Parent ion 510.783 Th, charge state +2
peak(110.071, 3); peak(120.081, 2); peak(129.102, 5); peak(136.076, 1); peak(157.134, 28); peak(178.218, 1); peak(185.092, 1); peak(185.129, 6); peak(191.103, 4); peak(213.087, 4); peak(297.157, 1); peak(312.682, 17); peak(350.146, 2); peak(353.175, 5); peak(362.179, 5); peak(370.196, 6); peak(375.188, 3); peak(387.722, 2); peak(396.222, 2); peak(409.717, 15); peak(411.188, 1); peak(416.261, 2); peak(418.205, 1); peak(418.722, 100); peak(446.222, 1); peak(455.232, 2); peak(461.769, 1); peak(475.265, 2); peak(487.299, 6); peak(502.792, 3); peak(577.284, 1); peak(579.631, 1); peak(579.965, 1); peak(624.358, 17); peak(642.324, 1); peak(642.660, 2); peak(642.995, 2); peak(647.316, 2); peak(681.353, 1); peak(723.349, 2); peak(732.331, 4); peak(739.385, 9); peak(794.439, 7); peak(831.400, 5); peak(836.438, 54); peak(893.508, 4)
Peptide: AIPDHARQL, 0.99
Modifications: none; Elemental formula: C44H73N15O13; Calculated mass: 1019.5512 Da; Share of listed intensity explained: 79%; Bonds covered: 6 of 8; Protein match: Enoyl-CoA delta isomerase 1, mitochondrial (ECI1, P42126); Position in protein: 245-253; Organism: Homo sapiens; Neutral mass: 1019.551 Da; Order not shown by the fragments: R7-L9
Fragment annotation:
110.071	Imm-H
157.134	a2
185.092	internal PD-CO
185.129	b2
213.087	internal PD
312.682	y5^2
350.146	internal PDH
370.196	y6^2
409.717	y7-H2O^2
416.261	y3
418.722	y7^2
475.265	y8^2
487.299	y4
577.284	internal PDHAR
624.358	y5
739.385	y6
836.438	y7

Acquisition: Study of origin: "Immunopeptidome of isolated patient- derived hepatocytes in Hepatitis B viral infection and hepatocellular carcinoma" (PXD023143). Origin (species): Homo sapiens. Sample details: extract: HLA-I bound peptides (immunoprecipitation). The peptides were analyzed without enzymatic digestion. Tandem mass spectra were obtained on Orbitrap Fusion Lumos by means of HCD fragmentation.